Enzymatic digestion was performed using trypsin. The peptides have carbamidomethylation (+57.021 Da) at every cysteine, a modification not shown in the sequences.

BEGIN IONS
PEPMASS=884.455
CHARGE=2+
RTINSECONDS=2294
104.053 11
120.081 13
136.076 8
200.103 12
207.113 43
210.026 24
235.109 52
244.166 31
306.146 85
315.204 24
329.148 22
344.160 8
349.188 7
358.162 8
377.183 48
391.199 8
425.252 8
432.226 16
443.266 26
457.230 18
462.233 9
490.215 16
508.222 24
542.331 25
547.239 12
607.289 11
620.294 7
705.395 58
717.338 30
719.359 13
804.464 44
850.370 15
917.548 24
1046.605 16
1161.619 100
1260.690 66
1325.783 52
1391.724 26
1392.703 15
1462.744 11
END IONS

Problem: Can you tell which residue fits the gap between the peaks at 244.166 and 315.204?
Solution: The residue mass of alanine (A) is 71.037, which matches the gap of 71.038.

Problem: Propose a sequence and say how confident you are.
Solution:
  SFAAMVDELVYVQAPK	99%

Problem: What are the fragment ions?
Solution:
y10+	1161.62
b3+	306.15
y11+	1260.69
y6+	705.40
b2+	235.11
b4+	377.18
y7+	804.46
a2+	207.11
y2+	244.17
y12+	1391.72
y4+	443.27
y5+	542.33
y8+	917.55
b5+	508.22
y3+	315.20
internal VDEL	457.23
b5-H2O+	490.22
imm(F)	120.08
internal QA	200.10
imm(M)	104.05
b6+	607.29
internal YVQA	462.23
internal YVQ	391.20
internal DEL	358.16
y4-H2O+	425.25
imm(Y)	136.08
a4+	349.19

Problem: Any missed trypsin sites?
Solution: No, none.

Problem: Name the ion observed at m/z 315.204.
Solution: m/z 315.204 is y3+: the last 3 residues (APK), charge 1+.

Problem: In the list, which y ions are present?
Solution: y2, y3, y4, y5, y6, y7, y8, y10, y11 and y12.

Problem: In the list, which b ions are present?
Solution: b2, b3, b4, b5 and b6.